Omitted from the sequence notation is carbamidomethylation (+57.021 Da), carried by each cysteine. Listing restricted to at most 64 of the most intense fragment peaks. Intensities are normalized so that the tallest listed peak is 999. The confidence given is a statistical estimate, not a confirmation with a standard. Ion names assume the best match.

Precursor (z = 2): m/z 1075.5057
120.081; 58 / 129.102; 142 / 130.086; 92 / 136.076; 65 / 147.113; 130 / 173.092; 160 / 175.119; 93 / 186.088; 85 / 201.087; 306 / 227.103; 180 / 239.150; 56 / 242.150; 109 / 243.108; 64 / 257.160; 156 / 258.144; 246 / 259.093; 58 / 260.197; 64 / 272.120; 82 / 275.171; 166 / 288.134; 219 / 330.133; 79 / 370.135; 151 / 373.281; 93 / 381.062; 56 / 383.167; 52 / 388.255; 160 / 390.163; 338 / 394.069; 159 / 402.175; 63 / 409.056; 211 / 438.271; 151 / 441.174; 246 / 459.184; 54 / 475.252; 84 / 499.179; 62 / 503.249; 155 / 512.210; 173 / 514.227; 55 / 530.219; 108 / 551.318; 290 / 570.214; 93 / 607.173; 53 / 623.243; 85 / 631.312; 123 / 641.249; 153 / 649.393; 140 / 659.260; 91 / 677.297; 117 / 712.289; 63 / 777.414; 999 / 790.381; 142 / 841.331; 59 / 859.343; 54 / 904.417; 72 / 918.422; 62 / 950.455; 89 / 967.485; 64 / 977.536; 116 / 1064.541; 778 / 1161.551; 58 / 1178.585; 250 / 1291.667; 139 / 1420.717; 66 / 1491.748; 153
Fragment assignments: 777.414 (y6), 1064.541 (y8), 390.163 (internal PEY), 201.087 (b2), 551.318 (y4), 1178.585 (y9), 258.144 (y2-NH3), 288.134 (internal PW[+3.9949]), 227.103 (internal PE), 275.171 (y2), 388.255 (y3), 173.092 (a2), 257.160 (y2-H2O), 503.249 (internal PEYI), 641.249 (b8-H2O), 1491.748 (y12), 790.381 (internal PW[+3.9949]PEYI), 129.102 (y1-H2O), 1291.667 (y10), 147.113 (y1), 631.312 (internal PEYIQ), 677.297 (internal PW[+3.9949]PEY), 242.150 (internal IQ), 570.214 (b7-H2O), 130.086 (y1-NH3), 659.260 (b8), 950.455 (y7-NH3), 186.088 (internal GGA), 330.133 (b3), 1420.717 (y11), 136.076 (imm(Y)), 967.485 (y7), 712.289 (b9-H2O), 402.175 (internal NPW[+3.9949]), 841.331 (b10-H2O), 1161.551 (y9-NH3), 259.093 (internal EE), 514.227 (internal PW[+3.9949]PE), 859.343 (b10)
Likeliest peptide: AEEGSGGAAELNPW[+3.9949]PEYIQK
Reliability: 0.90
Close rivals: none
Molecular formula: C94H140N24O34
Matched intensity: 73%
Order taken from the database: A1-E2, G4-A8, P15-E16

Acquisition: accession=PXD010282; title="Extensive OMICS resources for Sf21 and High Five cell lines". The study's record names Spodoptera frugiperda and Trichoplusia ni. Sample conditions: strain: Sf21; material: cells; extract: tryptic peptides, high pH reversed-phase prefractionated; method: MaxQuant Andromeda peak list, HCD FTMS. Protease used: trypsin. Multiply charged fragments may be listed at their singly charged m/z, since the data were charge-deconvoluted.